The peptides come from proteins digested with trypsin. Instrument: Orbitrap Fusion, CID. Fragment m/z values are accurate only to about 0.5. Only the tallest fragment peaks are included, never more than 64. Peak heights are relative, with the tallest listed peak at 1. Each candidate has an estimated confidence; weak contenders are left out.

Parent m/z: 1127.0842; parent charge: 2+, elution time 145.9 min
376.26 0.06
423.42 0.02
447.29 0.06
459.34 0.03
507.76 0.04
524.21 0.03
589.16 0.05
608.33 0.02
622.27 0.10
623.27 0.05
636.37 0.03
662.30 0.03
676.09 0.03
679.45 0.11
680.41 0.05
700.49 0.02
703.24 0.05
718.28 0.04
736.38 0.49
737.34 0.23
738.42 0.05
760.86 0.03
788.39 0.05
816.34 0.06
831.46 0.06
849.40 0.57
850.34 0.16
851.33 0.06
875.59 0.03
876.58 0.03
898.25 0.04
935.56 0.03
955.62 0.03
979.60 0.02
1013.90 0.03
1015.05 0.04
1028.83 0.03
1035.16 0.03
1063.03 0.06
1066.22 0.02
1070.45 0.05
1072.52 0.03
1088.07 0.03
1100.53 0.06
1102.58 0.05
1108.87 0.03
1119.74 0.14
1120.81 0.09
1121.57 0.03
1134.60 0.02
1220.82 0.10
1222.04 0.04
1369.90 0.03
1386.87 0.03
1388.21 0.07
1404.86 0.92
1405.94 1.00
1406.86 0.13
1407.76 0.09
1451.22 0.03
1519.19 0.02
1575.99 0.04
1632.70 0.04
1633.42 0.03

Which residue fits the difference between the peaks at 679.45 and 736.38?
The spacing of 56.93 matches glycine (G), whose residue mass is 57.02.

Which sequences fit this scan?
{"[+42.0106]-STLDYGGLPSTPFSNNIAK[+229.1629]": 0.99}

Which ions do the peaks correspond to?
ion	m/z
y1	376.26
y2	447.29
b4	459.34
b5	622.27
b5 isotope	623.27
b6	679.45
b6 isotope	680.41
b7-H2O	718.28
b7	736.38
b7 isotope	737.34
y5	788.39
b8-H2O	831.46
b8	849.40
b8 isotope	850.34
y6	875.59
y15++	898.25
y16++	955.62
y8-NH3	1102.58
y8	1119.74
y8 isotope	1120.81
b11	1134.60
y9	1220.82
y11-H2O	1386.87
y11	1404.86
y11 isotope	1405.94